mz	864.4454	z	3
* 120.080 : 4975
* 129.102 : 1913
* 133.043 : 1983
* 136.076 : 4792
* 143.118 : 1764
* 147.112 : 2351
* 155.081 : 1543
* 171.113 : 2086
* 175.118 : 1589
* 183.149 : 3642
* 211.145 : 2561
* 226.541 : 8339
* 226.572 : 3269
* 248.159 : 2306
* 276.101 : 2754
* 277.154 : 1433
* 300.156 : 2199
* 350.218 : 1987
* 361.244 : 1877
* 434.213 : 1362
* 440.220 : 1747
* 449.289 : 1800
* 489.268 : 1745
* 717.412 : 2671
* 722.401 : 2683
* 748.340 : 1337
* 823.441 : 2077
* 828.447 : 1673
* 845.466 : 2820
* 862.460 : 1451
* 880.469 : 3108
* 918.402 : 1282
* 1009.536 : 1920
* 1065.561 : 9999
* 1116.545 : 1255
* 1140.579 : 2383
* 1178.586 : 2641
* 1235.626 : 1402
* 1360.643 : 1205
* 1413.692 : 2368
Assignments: y1 at 147.112, y2 at 248.159, y3 at 361.244, y6 at 717.412, y7 at 845.466, y9 at 1065.561, b3 at 350.218, b4 at 449.289, b6 at 722.401, b7 at 823.441, b8 at 880.469, b9++ at 489.268, b10 at 1140.579, b13 at 1413.692, y1-H2O at 129.102, y7-NH3 at 828.447, b8-H2O at 862.460, int. GL-CO at 143.118, int. GP at 155.081, int. GL at 171.113, imm C(cam) at 133.043, imm Y at 136.076
Peptide call: IVHVC[Carbamidomethyl]LTGPYTDGLGYQENLLTK
Assignment confidence: 99%
Other candidates: none in contention
PTMs: carbamidomethylation on C5
Formula: C116H183N29O36S
Monoisotopic mass: 2590.3101 Da
Cleavages seen: 14 of 22
Observed mass: 2590.314 Da

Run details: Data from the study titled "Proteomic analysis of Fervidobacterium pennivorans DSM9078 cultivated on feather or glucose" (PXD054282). The sample is from Fervidobacterium pennivorans DSM 9078. Sample conditions: strain: DSM 9078; genome: CP003260. The digesting enzyme was trypsin. The peptides were measured on Orbitrap Exploris 480.